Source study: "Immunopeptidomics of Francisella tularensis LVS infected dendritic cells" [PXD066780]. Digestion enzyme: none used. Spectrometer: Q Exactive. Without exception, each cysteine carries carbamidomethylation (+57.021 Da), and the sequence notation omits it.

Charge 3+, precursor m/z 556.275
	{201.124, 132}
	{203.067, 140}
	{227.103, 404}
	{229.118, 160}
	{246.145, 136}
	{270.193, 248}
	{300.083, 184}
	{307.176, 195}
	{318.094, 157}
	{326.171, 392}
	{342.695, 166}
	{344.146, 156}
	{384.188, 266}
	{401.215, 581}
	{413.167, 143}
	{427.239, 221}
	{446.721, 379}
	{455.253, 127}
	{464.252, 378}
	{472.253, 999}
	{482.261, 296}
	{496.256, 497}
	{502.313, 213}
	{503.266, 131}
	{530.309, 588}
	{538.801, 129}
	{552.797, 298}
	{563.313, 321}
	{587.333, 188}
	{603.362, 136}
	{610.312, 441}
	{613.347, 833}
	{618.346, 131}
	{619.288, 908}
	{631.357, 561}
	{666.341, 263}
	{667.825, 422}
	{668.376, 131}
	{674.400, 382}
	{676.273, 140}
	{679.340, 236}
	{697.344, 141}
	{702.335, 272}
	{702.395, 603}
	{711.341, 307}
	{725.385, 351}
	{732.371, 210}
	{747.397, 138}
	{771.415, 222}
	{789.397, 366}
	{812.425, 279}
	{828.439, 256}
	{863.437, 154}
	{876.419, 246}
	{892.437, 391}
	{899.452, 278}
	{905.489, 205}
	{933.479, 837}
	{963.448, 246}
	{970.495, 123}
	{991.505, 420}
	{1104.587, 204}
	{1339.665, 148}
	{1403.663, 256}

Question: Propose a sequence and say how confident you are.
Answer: KRYM[Oxidation]APEVLDDSIN
Reliability: 99%

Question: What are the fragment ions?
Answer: 246.145 [y2], 666.341 [b5], 892.437 [b7], 446.721 [b7^2+], 991.505 [b8], 496.256 [b8^2+], 1104.587 [b9], 552.797 [b9^2+], 610.312 [b10^2+], 667.825 [b11^2+], 711.341 [b12^2+], 229.118 [y2-17], 828.439 [b7-64], 1403.663 [b12-18], 702.335 [b12-18^2+], 300.083 [internal DDS-18], 318.094 [internal DDS], 326.171 [internal PEV], 344.146 [internal LDD]